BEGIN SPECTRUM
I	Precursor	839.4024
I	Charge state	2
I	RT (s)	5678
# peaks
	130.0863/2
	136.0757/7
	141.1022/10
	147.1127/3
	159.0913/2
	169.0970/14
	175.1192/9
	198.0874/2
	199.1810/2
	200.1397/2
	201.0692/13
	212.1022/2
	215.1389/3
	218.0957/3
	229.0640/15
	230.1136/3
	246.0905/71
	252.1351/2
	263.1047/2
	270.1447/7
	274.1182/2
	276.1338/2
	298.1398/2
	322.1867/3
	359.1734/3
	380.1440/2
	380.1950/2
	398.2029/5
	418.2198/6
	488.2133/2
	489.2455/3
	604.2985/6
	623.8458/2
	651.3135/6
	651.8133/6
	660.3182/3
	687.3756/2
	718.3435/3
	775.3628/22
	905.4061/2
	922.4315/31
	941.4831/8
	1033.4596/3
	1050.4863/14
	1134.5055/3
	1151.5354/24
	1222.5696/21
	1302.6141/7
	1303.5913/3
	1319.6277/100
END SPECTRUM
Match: MNIPATQFGNWGWR
Certainty: confident
PTMs: none | Molecular formula: C77H108N22O19S | Calculated mass: 1676.7882 Da | Error: +1.2 ppm | Share of listed intensity explained: 85% | Bonds covered: 11 of 13 | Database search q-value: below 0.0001 | From protein: 4-alpha-glucanotransferase (KK1_008544, A0A151TQK3) | Position in protein: 524-537 | Protein's organism: Cajanus cajan | Precursor neutral mass: 1676.790 Da | Stretches of unproven order: M1-N2, G12-W13
Labelled peaks: {"141.10": "int. PA-CO", "159.09": "imm W", "169.10": "int. PA", "175.12": "y1", "212.10": "int. TQ-H2O", "218.10": "a2", "229.06": "b2-NH3", "230.11": "int. TQ", "246.09": "b2", "252.14": "int. PAT-H2O", "270.14": "int. PAT", "276.13": "int. QF", "359.17": "b3", "398.20": "int. PATQ", "418.22": "y3", "604.30": "y4", "651.31": "y11-H2O++", "651.81": "y11-H2O++ isotope", "660.32": "y11++", "718.34": "y5", "775.36": "y6", "905.41": "y7-NH3", "922.43": "y7", "1033.46": "y8-NH3", "1050.49": "y8", "1134.51": "y9-NH3", "1151.54": "y9", "1222.57": "y10", "1319.63": "y11"}

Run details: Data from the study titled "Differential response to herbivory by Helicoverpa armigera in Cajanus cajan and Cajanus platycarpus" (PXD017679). Organism(s): Cajanus cajan. Leaf proteomes of pod borer susceptible Cajanus cajan and resistant wild relative Cajanus platycarpus are compared after Helicoverpa armigera herbivory. The design likely includes control and herbivore-fed leaves at time points such as 96 h. Recorded for this sample: material: leaf. Digestion protease: trypsin. Mass spectrometer: Q Exactive HF.